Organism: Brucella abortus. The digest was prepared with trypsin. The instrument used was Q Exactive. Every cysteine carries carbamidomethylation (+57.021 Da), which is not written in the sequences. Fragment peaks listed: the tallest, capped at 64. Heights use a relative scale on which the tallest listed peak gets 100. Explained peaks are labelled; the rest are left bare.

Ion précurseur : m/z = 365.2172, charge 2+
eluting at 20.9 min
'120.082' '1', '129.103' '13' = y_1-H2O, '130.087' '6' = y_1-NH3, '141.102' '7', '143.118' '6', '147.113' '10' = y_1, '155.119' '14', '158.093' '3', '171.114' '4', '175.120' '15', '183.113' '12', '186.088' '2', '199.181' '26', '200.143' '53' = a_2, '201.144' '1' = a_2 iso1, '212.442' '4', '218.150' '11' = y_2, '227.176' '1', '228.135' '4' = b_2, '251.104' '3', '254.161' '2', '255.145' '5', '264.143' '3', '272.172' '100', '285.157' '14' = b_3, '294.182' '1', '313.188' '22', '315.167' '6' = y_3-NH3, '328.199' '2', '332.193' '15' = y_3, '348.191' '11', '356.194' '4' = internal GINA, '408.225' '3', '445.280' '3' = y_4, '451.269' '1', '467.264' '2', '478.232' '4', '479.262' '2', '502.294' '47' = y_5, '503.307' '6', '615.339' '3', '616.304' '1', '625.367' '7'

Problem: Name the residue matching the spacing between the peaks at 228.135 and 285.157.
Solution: The gap comes to 57.022. The residue that fits is glycine (G), residue mass 57.021.

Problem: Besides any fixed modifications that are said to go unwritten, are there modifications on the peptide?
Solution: No reportable modification.

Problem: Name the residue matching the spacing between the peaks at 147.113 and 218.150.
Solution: The gap comes to 71.037. The residue that fits is alanine (A), residue mass 71.037.

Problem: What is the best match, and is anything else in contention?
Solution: NIGINAK
Match confidence: confident, 99%

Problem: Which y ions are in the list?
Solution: y1, y2, y3, y4 and y5.

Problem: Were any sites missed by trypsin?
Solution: No.

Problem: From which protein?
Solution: Oligopeptide ABC transporter, periplasmic oligopeptide-binding protein (BruAb2_0685, Q577U2), residues 394 to 400.